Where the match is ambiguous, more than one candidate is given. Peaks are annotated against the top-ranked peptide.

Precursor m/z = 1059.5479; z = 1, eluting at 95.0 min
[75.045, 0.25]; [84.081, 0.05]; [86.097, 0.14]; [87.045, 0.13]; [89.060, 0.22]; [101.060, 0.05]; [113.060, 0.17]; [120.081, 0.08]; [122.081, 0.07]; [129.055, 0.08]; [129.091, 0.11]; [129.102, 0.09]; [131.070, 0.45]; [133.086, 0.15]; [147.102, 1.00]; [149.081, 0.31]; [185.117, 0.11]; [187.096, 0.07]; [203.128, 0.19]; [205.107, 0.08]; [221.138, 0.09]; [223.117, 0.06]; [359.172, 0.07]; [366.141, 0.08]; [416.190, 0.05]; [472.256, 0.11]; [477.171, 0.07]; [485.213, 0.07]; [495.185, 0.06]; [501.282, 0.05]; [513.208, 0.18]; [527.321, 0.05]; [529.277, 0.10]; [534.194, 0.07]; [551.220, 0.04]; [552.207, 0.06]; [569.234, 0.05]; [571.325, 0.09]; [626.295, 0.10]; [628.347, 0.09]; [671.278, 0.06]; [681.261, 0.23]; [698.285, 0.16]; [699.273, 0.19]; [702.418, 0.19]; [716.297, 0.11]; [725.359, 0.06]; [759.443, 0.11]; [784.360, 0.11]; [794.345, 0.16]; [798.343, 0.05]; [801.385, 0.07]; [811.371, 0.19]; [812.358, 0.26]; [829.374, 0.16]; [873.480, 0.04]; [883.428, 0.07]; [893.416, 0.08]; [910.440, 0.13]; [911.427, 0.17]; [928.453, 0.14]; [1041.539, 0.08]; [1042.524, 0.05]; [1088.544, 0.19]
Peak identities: immonium L/I 86.10 | immonium F 120.08 | internal PGGF 359.17 | internal PGGFI 472.26 | b6-NH3+ 495.19 | b7-H2O+ 551.22 | b7-NH3+ 552.21 | b7+ 569.23 | internal PGGFIV 571.33 | b8-H2O+ 698.29 | b8-NH3+ 699.27 | y7+ 702.42 | b8+ 716.30 | y8+ 759.44 | a9+ 801.39 | b9-H2O+ 811.37 | b9-NH3+ 812.36 | b9+ 829.37 | y9+ 873.48 | b10-H2O+ 910.44 | b10-NH3+ 911.43 | b10+ 928.45 | parent-H2O+ 1041.54 | parent-NH3+ 1042.52
Sequence: GENGPGGFIVL, 0.99
Precursor error: +0.9 ppm; Share of listed intensity explained: 33%; Protein match: StAR-related lipid transfer protein 3 (STARD3, Q14849); Species: Homo sapiens; Measured neutral mass: 1058.541 Da; Residues whose order the peaks leave open: G1-E2, P5-G7

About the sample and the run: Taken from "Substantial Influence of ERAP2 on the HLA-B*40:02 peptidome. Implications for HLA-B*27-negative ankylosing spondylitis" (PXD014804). The sample material stems from Homo sapiens. Sample details: strain: HMy2.C1R transfected with HLA-B*40:02; material: B lymphoblastoid cells; extract: HLA class I-bound peptides (W6/32 immunoaffinity, acid elution). Protease: none. Recorded with HCD fragmentation (instrument: Q Exactive).